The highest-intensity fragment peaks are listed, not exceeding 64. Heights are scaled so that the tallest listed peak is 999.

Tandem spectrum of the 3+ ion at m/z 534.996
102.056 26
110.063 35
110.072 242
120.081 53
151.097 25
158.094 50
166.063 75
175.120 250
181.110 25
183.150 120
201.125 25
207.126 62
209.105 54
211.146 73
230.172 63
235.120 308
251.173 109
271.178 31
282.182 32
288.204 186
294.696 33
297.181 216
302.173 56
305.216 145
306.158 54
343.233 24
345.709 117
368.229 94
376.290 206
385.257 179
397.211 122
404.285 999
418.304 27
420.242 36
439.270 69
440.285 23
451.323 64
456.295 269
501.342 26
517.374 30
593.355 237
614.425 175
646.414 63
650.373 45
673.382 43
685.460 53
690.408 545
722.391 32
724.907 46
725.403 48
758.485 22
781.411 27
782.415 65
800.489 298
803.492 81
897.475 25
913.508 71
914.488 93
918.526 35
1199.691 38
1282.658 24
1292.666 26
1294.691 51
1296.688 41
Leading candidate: (+304.21)-VPLADIPHAPIR - very high
Modifications: a TMTpro tag on the N-terminus
Calculated monoisotopic mass: 1601.9578 Da
Intensity explained: 80%
Bond coverage: 11 of 11
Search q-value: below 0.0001
Source protein: Dual specificity protein phosphatase 14 (Dusp14, Q9JLY7)
Residues: 76-87
Observed mass: 1601.966 Da
Fragment assignments: 404.285 b1, 690.408 y6, 235.120 PH internal, 800.489 b5, 456.295 y4, 175.120 y1, 110.072 imm. H, 593.355 y5, 297.181 y5^2, 376.290 a1, 288.204 y2, 385.257 y3, 614.425 b3, 305.216 tag ion, 397.211 PLAD internal, 183.150 PL-28 internal, 345.709 y6^2, 368.229 y3-17, 803.492 y7, 211.146 PL internal, 439.270 y4-17, 207.126 PH-28 internal, 306.158 PHA internal, 209.105 HA internal, 685.460 b4, 158.094 y1-17, 673.382 y6-17, 1199.691 y11, 918.526 y8, 282.182 PLA internal, 271.178 y2-17, 501.342 b2, 181.110 HA-28 internal

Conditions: The analysed material came from Mus musculus. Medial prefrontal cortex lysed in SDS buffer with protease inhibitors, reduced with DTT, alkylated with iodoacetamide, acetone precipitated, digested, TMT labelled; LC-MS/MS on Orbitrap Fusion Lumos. The sample: material: medial prefrontal cortex. The sample was digested using trypsin. These spectra were measured on Orbitrap Fusion Lumos.